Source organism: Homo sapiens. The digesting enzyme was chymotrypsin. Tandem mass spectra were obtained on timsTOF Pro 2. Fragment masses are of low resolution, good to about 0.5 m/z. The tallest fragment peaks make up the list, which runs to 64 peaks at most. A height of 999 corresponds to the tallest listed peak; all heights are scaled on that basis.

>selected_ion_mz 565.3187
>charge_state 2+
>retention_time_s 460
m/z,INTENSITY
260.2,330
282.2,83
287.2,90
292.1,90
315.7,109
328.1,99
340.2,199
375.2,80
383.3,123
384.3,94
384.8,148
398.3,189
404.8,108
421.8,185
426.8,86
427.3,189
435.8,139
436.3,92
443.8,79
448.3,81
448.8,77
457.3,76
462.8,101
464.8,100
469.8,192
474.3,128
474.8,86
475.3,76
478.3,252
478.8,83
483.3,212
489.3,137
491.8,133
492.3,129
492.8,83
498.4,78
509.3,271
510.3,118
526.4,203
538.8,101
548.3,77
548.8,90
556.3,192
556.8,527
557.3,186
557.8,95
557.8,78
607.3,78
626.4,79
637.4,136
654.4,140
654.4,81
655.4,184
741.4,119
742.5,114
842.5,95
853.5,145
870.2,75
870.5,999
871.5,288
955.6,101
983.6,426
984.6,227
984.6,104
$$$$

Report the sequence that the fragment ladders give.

Precursor: m/z 565.3187; charge: 2+; neutral mass: 1128.623 Da.

From the N-terminus, the b series, with one proton (1.007) as its origin:
b ion 398.3: +397.3 = a gap (residues unknown)
b ion 526.4: +128.1 = K/Q
b ion 654.4: +128.0 = K/Q
b ion 741.4: +87.0 = S
b ion 870.5: +129.1 = E
b ion 983.6: +113.1 = L/I
From the final b ion to the whole peptide (MH+ minus water): 128.0 = K/Q

These singly charged ions give only part of the sequence: [397.3 Da](K/Q)(K/Q)SEL(K/Q). L = Leu or Ile.

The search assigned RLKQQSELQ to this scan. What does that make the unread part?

397.3: RLK, 397.280 by calculation
Whole peptide: calculated 1128.625 Da, measured 1128.623.

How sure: high
Ions assigned: 260.2 [y2], 398.3 [b3], 526.4 [b4], 654.4 [b5], 741.4 [b6], 870.5 [b7], 983.6 [b8], 509.3 [b4-NH3], 637.4 [b5-NH3], 853.5 [b7-NH3], 498.4 [a4], 626.4 [a5], 842.5 [y7-H2O or a7], 955.6 [y8-H2O or a8], 556.3 [prec-H2O++], 510.3 [b4-NH3 isotope], 871.5 [b7 isotope], 984.6 [b8 isotope]